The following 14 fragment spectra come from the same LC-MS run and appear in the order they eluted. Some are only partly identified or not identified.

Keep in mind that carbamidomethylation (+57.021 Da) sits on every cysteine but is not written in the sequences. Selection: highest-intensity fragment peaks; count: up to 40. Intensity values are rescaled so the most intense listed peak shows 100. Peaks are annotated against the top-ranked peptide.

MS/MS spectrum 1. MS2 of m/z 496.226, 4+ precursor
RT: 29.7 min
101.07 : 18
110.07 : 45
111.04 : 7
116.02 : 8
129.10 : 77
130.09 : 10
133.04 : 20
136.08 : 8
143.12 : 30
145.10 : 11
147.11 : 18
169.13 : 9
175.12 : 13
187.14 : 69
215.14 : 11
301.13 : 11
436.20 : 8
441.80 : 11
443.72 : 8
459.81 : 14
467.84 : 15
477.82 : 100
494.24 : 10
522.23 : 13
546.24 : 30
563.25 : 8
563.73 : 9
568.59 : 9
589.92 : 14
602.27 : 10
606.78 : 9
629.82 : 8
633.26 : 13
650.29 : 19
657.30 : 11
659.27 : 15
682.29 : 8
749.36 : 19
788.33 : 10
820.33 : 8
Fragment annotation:
147.11: y1 +K
522.23: y5
650.29: y6 +Q
749.36: y7 +V
443.72: y8²⁺ +H
494.24: y9²⁺ +T
602.27: y11²⁺ +SE
682.29: y12²⁺ +C
820.33: y14²⁺ +M[Oxidation]E
589.92: y15³⁺ +K
215.14: b2 +TL
129.10: y1-H2O
130.09: y1-NH3
633.26: y6-NH3
788.33: y14-CH4SO²⁺
187.14: a2
101.07: Q immonium
110.07: H immonium
133.04: C(cam) immonium
Putative peptide: TLKM[Oxidation]ECSETHVQGSCAK
P(correct): 99%
Matched intensity: 54%

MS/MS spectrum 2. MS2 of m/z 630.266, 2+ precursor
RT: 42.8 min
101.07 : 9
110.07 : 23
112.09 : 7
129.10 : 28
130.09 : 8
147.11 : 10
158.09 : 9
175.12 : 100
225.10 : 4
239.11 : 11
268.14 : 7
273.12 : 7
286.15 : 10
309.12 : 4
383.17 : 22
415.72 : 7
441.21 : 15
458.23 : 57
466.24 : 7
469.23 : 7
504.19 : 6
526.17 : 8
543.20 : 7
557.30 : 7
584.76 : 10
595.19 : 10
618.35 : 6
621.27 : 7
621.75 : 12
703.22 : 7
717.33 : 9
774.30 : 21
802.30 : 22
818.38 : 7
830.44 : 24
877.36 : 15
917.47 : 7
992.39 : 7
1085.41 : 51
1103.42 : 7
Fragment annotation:
175.12: y1 +R
458.23: y4 +PAD
557.30: y5 +V
717.33: y6 +C
877.36: y7 +C
992.39: y8 +D
268.14: b2 +[Gln->pyro-Glu]-QR
383.17: b3 +D
543.20: b4 +C
703.22: b5 +C
802.30: b6 +V
1085.41: b9 +PAD
158.09: y1-NH3
273.12: y2-NH3
441.21: y4-NH3
526.17: b4-NH3
774.30: a6
621.75: p-NH3²⁺
101.07: Q immonium
112.09: R-NH3 immonium
Putative peptide: [Gln->pyro-Glu]-QRDCCVPADR
P(correct): 99%
Matched intensity: 66%

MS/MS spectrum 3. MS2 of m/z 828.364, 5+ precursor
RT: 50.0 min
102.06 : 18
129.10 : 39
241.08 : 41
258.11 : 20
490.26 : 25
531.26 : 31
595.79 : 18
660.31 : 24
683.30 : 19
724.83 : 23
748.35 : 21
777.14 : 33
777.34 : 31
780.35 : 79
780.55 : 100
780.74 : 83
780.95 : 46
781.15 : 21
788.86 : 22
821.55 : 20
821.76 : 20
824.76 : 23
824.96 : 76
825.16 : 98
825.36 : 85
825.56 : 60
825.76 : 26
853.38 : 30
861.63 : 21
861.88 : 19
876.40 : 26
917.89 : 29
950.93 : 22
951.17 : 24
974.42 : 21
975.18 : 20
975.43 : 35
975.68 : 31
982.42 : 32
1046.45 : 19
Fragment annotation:
490.26: y5
748.35: y7 +EE
876.40: y8 +Q
531.26: y10²⁺ +GK
595.79: y11²⁺ +E
660.31: y12²⁺ +E
724.83: y13²⁺ +E
788.86: y14²⁺ +Q
853.38: y15²⁺ +E
982.42: y17²⁺ +EE
1046.45: y18²⁺ +Q
241.08: b2 +[Gln->pyro-Glu]-QE
129.10: y1-H2O
780.35: y14-NH3²⁺
824.76: p-H2O⁵⁺
824.96: p-NH3⁵⁺
102.06: E immonium
825.16: p-NH3⁵⁺ M+1
825.36: p-NH3⁵⁺ M+2
825.56: p-NH3⁵⁺ M+3
Putative peptide: [Gln->pyro-Glu]-QEPTQEHKQEEGQKQEEQEEEQEEEGKQEEGQGTK
P(correct): 90%
Matched intensity: 55%

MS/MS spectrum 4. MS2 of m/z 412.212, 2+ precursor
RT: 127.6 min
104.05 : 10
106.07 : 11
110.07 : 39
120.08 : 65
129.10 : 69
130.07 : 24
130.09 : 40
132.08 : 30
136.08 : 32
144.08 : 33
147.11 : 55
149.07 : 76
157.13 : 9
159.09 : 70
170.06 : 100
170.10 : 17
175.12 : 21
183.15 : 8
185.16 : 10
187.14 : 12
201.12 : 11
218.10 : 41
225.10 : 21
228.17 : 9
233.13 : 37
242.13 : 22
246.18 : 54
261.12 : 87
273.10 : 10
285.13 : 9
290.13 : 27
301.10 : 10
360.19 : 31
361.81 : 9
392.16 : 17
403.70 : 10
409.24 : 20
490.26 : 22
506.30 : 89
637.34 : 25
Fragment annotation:
147.11: y1 +K
246.18: y2 +V
409.24: y3 +Y
506.30: y4 +P
637.34: y5 +M
129.10: y1-H2O
130.09: y1-NH3
228.17: y2-H2O
290.13: a2
403.70: p-NH3²⁺
360.19: internal PYV
392.16: internal MPY
104.05: M immonium
136.08: Y immonium
159.09: W immonium
Putative peptide: WMPYVK
P(correct): 99%
Matched intensity: 43%

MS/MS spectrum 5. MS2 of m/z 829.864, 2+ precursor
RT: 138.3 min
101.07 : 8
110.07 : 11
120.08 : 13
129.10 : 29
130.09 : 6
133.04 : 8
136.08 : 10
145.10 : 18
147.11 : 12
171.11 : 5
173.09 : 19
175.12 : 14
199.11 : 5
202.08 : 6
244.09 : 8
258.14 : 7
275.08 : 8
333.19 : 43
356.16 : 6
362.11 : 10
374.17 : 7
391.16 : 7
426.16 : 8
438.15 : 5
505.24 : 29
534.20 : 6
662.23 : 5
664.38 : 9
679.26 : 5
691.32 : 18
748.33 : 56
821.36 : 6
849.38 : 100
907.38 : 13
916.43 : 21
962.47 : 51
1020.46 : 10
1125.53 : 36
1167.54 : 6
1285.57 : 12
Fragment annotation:
175.12: y1 +R
333.19: y3 +TG
505.24: y5 +GD
691.32: y6 +W
748.33: y7 +G
849.38: y8 +T
962.47: y9 +I
1125.53: y10 +Y
1285.57: y11 +C
173.09: b2 +TA
374.17: b4 +SN
534.20: b5 +C
356.16: b4-H2O
679.26: b6-H2O
145.10: a2
202.08: internal SN
275.08: internal NC
362.11: internal SNC
438.15: internal NCY
133.04: C(cam) immonium
136.08: Y immonium
Putative peptide: TASNCYITGWGDTGR
P(correct): 99%
Matched intensity: 71%

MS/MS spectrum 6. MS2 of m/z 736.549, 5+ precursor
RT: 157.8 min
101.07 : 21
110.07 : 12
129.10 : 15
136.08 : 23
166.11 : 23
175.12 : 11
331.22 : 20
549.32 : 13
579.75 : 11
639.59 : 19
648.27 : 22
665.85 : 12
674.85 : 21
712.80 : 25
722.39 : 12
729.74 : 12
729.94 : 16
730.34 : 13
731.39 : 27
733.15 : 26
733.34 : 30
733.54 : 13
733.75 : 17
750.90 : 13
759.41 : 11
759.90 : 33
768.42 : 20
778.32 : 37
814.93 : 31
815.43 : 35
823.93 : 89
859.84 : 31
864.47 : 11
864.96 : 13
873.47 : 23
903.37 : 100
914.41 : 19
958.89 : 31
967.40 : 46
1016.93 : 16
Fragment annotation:
175.12: y1 +R
331.22: y2 +R
166.11: y2²⁺
579.75: y9²⁺
648.27: y10²⁺ +H
712.80: y11²⁺ +E
778.32: y12²⁺ +M
859.84: y13²⁺ +Y
903.37: y14²⁺ +S
967.40: y15²⁺ +Q
1016.93: y16²⁺ +V
674.85: b12²⁺
731.39: b13²⁺ +I
759.90: b14²⁺ +G
823.93: b15²⁺ +Q
873.47: b16²⁺ +V
958.89: y15-NH3²⁺
665.85: b12-H2O²⁺
722.39: b13-H2O²⁺
750.90: b14-H2O²⁺
814.93: b15-H2O²⁺
864.47: b16-H2O²⁺
733.15: p-NH3⁵⁺
101.07: Q immonium
110.07: H immonium
136.08: Y immonium
733.34: p-NH3⁵⁺ M+1
733.54: p-NH3⁵⁺ M+2
733.75: p-NH3⁵⁺ M+3
815.43: b15-H2O²⁺ M+1
864.96: b16-H2O²⁺ M+1
Putative peptide: ENAHDKIRPISSIGQVQSYMEHYCNSSTDRR
P(correct): 90%
Matched intensity: 86%

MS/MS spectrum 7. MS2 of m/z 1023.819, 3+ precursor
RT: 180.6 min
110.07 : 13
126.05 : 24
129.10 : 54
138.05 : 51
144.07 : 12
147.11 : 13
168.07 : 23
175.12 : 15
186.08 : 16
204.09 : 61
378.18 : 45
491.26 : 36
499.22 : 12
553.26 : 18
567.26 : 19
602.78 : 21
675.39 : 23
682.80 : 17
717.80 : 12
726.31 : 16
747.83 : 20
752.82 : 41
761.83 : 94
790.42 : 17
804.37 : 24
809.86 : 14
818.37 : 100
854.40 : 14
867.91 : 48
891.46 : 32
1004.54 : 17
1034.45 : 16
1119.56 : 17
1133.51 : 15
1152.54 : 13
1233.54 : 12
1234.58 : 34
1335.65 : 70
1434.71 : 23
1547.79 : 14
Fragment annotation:
147.11: y1 +K
378.18: y3 +CA
491.26: y4 +I
675.39: y6 +AI
790.42: y7 +D
891.46: y8 +T
1004.54: y9 +L
1119.56: y10 +D
1234.58: y11 +D
1335.65: y12 +T
1434.71: y13 +V
1547.79: y14 +L
1034.45: b8
1133.51: b9 +V
567.26: b9²⁺
602.78: b10²⁺ +A
682.80: b11²⁺ +C
726.31: b12²⁺ +S
761.83: b13²⁺ +A
818.37: b14²⁺ +L
867.91: b15²⁺ +V
1233.54: b22²⁺
129.10: y1-H2O
717.80: b12-NH3²⁺
752.82: b13-H2O²⁺
809.86: b14-NH3²⁺
110.07: H immonium
Putative peptide: LKEN[Deamidated]NHCHVACSALVTDDLTDAIICAK
P(correct): 50%
Other candidates: LKENN[Deamidated]HCHVACSALVTDDLTDAIICAK (prob. 50%)
The peaks do not settle the modification site.

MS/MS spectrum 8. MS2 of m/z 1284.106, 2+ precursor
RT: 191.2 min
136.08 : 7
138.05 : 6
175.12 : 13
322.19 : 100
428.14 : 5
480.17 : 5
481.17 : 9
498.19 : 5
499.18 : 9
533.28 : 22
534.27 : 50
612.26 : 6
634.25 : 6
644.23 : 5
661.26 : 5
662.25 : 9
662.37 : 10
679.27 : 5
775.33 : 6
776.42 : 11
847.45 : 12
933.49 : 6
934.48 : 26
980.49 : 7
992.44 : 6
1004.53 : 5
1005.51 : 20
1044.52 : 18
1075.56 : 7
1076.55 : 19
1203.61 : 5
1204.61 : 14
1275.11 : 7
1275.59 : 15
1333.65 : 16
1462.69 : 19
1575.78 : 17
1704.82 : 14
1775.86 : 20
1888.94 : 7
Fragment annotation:
175.12: y1 +R
322.19: y2 +F
534.27: y4 +PN[Deamidated]
662.37: y5 +K
847.45: y7 +AN
934.48: y8 +S
1005.51: y9 +A
1076.55: y10 +A
1204.61: y11 +Q
1333.65: y12 +E
1462.69: y13 +E
1575.78: y14 +L
1704.82: y15 +E
1775.86: y16 +A
1888.94: y17 +L
980.49: y18²⁺ +A
1044.52: y20²⁺ +GA
480.17: b4
679.27: b7 +GAA
992.44: b10 +LAE
661.26: b7-H2O
662.25: b7-NH3
775.33: b8-NH3
1275.11: p-H2O²⁺
1275.59: p-NH3²⁺
136.08: Y immonium
Putative peptide: YSNDGAALAELEEQAASANKPN[Deamidated]FR
P(correct): 99%
Matched intensity: 81%

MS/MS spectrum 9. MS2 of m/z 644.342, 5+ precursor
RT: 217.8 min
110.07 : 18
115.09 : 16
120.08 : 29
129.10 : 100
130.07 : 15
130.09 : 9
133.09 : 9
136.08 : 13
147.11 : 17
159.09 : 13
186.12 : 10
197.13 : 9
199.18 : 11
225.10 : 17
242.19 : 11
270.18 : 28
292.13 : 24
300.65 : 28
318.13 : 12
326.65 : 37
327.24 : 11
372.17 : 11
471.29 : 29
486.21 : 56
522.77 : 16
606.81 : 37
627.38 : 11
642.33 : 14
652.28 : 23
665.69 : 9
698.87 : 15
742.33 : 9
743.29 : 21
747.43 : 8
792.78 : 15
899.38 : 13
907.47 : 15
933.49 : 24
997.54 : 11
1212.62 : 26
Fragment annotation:
147.11: y1 +K
471.29: y4 +PNL
747.43: y6 +YL
907.47: y7 +C
522.77: y8²⁺ +H
1212.62: y10 +PA
606.81: y10²⁺
642.33: y11²⁺ +A
698.87: y12²⁺ +L
933.49: y16²⁺
997.54: y17²⁺ +K
792.78: y21³⁺
225.10: b2 +SH
372.17: b3 +F
486.21: b4 +N
292.13: b5²⁺ +P
743.29: b6 +C
899.38: b8 +VG
129.10: y1-H2O
130.09: y1-NH3
242.19: y2-H2O
270.18: internal GVL
110.07: H immonium
120.08: F immonium
136.08: Y immonium
159.09: W immonium
Putative peptide: SHFNPCVGVLIKPSWVLAPAHCYLPNLK
P(correct): 99%
Matched intensity: 74%

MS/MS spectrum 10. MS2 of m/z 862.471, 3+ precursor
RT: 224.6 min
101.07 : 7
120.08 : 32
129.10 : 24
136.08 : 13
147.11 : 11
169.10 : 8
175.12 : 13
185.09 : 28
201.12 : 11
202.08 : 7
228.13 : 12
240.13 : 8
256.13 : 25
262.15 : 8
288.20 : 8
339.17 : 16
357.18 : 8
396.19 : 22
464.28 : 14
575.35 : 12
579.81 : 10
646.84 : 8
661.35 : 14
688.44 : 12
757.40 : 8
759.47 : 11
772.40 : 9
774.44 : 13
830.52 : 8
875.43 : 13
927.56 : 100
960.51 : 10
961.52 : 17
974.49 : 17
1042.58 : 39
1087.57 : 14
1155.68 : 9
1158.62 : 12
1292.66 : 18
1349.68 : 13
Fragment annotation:
175.12: y1 +R
262.15: y2 +S
575.35: y5 +TLV
688.44: y6 +L
759.47: y7 +A
830.52: y8 +A
927.56: y9 +P
464.28: y9²⁺
1042.58: y10 +D
1155.68: y11 +L
875.43: b7
974.49: b8 +V
1087.57: b9 +L
1158.62: b10 +A
579.81: b10²⁺
772.40: b14²⁺
240.13: b2-H2O
169.10: internal PA
202.08: internal SN
228.13: internal VQ
339.17: internal EVQ-H2O
357.18: internal EVQ
101.07: Q immonium
120.08: F immonium
Putative peptide: KEVQFNEVLAASNLDPAALTLVSR
P(correct): 99%
Matched intensity: 62%

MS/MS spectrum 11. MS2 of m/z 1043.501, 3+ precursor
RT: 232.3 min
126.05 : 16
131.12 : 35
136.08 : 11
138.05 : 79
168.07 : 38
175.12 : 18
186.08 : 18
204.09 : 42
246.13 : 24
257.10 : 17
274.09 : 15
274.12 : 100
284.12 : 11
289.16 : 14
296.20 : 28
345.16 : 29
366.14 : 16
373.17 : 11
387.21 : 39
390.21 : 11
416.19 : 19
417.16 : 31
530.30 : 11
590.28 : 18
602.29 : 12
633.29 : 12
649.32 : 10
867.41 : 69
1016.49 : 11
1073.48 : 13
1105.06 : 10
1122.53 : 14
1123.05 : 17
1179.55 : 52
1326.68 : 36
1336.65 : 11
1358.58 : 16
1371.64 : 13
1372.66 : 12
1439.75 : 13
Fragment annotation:
175.12: y1 +R
289.16: y2 +N
633.29: y5 +TNE
867.41: y7 +PH
1179.55: y10 +PSQ
590.28: y10²⁺
1122.53: y20²⁺
1371.64: y25²⁺
274.12: b2 +IC
387.21: b3 +L
246.13: a2
345.16: internal CLA
416.19: internal CLAA
Putative peptide: ICLAAENIVNTVLSSCGFPSQPHTNENR
P(correct): 90%
Matched intensity: 43%

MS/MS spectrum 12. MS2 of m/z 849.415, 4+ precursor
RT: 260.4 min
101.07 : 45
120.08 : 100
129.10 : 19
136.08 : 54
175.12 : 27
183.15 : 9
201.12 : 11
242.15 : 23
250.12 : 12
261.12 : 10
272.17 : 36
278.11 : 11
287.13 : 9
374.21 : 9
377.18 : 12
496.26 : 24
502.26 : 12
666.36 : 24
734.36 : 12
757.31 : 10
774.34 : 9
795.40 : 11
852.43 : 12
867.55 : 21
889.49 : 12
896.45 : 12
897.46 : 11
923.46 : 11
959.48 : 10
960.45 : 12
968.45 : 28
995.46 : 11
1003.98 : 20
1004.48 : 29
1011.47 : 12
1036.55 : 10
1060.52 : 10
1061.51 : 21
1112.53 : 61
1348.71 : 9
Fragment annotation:
175.12: y1 +R
272.17: y2 +P
496.26: y4 +SH
666.36: y6 +GI
795.40: y7 +E
896.45: y8 +T
1011.47: y9 +D
1112.53: y10 +T
734.36: y13²⁺ +NQI
968.45: y17²⁺
1003.98: y18²⁺ +A
1060.52: y19²⁺ +I
287.13: b3 +SAQ
774.34: b7
995.46: y18-NH3²⁺
757.31: b7-NH3
201.12: internal IS
242.15: internal LQ
250.12: internal YN-CO
261.12: internal PY
278.11: internal YN
374.21: internal LPY
502.26: internal PYLQ
101.07: Q immonium
120.08: F immonium
136.08: Y immonium
1004.48: y18²⁺ M+1
Putative peptide: SAQMNELPYLQIASFAYNQITDTEGISHPR
P(correct): 90%
Matched intensity: 79%

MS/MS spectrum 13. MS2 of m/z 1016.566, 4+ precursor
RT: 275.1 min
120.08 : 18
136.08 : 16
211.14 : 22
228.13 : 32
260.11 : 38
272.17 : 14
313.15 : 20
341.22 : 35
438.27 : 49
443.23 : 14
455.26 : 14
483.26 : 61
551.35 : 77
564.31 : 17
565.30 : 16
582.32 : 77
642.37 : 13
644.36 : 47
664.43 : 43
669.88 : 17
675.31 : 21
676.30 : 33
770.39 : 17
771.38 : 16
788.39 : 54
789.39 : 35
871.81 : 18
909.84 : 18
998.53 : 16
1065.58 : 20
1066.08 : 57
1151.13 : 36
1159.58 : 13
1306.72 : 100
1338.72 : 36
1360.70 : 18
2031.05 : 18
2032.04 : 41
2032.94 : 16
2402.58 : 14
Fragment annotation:
644.36: y6
1065.58: y20²⁺
1306.72: y25²⁺
260.11: b2 +VC
675.31: b6
788.39: b7 +L
998.53: b9 +PI
1338.72: b12 +INI
770.39: b7-H2O
771.38: b7-NH3
228.13: internal GGI
313.15: internal PSQ
341.22: internal IIN
438.27: internal PIIN
483.26: internal PSQGI
551.35: internal PIINI
582.32: internal PSQGIV
664.43: internal PIINII
120.08: F immonium
Putative peptide: VCSQSLLPIINIIPSQGIVPFGGITVLNISCKPTVAEK
P(correct): 60%
Other candidates: other (prob. 40%)

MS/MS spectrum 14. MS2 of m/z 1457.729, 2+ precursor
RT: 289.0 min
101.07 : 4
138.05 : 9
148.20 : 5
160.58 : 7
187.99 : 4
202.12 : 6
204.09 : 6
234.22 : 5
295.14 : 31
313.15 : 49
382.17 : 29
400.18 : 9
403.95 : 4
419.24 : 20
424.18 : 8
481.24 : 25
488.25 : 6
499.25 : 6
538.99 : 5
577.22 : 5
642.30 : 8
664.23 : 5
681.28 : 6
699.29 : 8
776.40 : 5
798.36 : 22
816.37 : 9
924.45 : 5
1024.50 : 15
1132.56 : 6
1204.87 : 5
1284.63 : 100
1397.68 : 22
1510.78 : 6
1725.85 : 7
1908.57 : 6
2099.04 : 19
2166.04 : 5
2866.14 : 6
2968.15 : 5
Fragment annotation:
419.24: y3 +MIR
776.40: y6 +LED
1024.50: y8 +TF
1284.63: y10 +PY
1397.68: y11 +L
1510.78: y12 +L
1725.85: y14 +NT
2099.04: y17 +PLY
816.37: b8
699.29: b7-H2O
798.36: b8-H2O
295.14: internal PSQ-H2O
313.15: internal PSQ
400.18: internal PSQS
488.25: internal PLYN
499.25: internal PSQSV
101.07: Q immonium
Putative peptide: STEPSQSVPLYNTLLPYTFLEDMIR
P(correct): 90%
Matched intensity: 66%

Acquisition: The specimen is from Homo sapiens. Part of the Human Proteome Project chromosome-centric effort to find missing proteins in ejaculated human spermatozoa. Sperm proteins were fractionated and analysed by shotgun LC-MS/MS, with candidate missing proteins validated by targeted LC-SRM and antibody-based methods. Experimental condition: material: ejaculated spermatozoa. The protease used was trypsin. Ions fragmented via HCD.